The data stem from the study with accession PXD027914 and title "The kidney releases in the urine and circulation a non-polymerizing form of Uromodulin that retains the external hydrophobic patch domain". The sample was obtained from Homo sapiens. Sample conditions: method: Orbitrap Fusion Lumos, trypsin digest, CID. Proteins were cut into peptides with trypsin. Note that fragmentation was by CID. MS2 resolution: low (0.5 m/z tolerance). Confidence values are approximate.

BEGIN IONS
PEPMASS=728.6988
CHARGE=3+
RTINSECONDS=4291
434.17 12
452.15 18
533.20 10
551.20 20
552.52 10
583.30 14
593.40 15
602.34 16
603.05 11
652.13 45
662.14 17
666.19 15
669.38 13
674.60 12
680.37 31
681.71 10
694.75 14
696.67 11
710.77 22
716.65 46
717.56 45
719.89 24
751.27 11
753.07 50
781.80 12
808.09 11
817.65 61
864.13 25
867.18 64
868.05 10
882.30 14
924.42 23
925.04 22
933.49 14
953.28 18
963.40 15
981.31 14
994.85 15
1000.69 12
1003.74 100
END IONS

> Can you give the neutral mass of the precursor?
Subtract 1.00728 from the m/z and multiply the result by 3: 2183.075 Da.

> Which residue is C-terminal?
It is cysteine (C).

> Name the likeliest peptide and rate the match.
LAGKPTHVNVSVVMAEVDGTC[+57.0215] (confidence 0.99)

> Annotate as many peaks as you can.
b20^2 at 1003.74; b17^2 at 867.18; b16^2 at 817.65; b15^2 at 753.07; b13^2 at 652.13; y6 at 680.37; b18^2 at 924.42; y5 at 551.20; y4 at 452.15; b19^2 at 953.28; b12^2 at 602.34; y8 at 882.30; y9 at 981.31; y19^2 at 1000.69; y4-H2O at 434.17; y7 at 751.27; y5-H2O at 533.20

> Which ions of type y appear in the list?
y4, y5, y6, y7, y8, y9 and y19.